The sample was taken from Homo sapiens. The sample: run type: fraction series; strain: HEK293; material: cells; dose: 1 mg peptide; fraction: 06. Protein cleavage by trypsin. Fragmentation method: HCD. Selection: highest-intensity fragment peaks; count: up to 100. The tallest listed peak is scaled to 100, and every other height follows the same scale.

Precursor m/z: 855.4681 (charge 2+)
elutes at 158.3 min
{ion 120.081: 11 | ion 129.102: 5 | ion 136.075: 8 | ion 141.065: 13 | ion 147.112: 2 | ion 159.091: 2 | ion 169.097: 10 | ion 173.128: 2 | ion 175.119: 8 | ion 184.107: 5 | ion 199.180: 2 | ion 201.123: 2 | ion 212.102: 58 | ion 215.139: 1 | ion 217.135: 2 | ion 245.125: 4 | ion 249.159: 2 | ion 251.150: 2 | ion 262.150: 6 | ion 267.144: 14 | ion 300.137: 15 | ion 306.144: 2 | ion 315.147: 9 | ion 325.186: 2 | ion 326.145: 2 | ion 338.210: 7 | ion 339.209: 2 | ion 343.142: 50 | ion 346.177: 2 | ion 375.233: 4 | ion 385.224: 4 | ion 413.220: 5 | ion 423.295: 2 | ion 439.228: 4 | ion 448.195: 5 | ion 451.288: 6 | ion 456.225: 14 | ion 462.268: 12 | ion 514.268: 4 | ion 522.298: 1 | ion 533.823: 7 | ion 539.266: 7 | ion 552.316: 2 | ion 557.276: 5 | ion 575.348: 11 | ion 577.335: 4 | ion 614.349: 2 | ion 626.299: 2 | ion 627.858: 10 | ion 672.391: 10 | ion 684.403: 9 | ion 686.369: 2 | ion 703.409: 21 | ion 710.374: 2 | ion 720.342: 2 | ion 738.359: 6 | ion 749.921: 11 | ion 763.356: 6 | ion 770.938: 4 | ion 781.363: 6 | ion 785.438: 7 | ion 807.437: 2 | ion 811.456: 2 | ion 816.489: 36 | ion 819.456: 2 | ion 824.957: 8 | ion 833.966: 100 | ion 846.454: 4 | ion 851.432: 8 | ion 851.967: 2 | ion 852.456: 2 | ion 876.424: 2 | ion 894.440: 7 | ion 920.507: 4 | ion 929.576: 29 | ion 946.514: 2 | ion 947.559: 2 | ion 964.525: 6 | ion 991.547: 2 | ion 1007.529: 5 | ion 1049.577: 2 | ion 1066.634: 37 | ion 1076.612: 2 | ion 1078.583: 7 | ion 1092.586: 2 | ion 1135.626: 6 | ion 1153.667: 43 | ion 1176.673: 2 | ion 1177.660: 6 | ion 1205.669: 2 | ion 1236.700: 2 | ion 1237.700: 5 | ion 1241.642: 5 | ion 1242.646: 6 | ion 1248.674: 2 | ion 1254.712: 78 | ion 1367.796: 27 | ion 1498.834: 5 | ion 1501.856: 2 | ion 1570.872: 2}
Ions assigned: {"y1 +R": 175.119, "y2 +S": 262.150, "y3 +L": 375.233, "y4 +S": 462.268, "y5 +L": 575.348, "y6 +Q": 703.409, "y7 +I": 816.489, "y8 +L": 929.576, "y9 +H": 1066.634, "y9++": 533.823, "y10 +S": 1153.667, "y10++": 577.335, "y11 +T": 1254.712, "y11++": 627.858, "y12 +I": 1367.796, "y12++": 684.403, "y13 +M": 1498.834, "y13++": 749.921, "y14++ +A": 785.438, "b1 +[+43.0058]-P": 141.065, "b2 +A": 212.102, "b3 +M": 343.142, "b4 +I": 456.225, "b5 +T": 557.276, "b7 +SH": 781.363, "b8 +L": 894.440, "b9 +I": 1007.529, "b11 +QL": 1248.674, "y2-NH3": 245.125, "y11-H2O": 1236.700, "b5-H2O": 539.266, "b6-H2O": 626.299, "b7-H2O": 763.356, "a2": 184.107, "a3": 315.147, "int LS-CO": 173.128, "int LS": 201.123, "int IT": 215.139, "int HL": 251.150, "int TSH": 326.145, "int MIT": 346.177, "int ITSH": 439.228}
Ranked matches:
1) [+43.0058]-PAMITSHLIQLSLSR, almost certain, 99%
PTMs: carbamylation on the N-terminus | Monoisotopic mass: 1708.9294 Da | Precursor error: -4.5 ppm | Share of listed intensity explained: 63% | Bonds covered: 14 of 14 | From protein: Ribonuclease P protein subunit p38 (RPP38, P78345) | Order taken from the database: none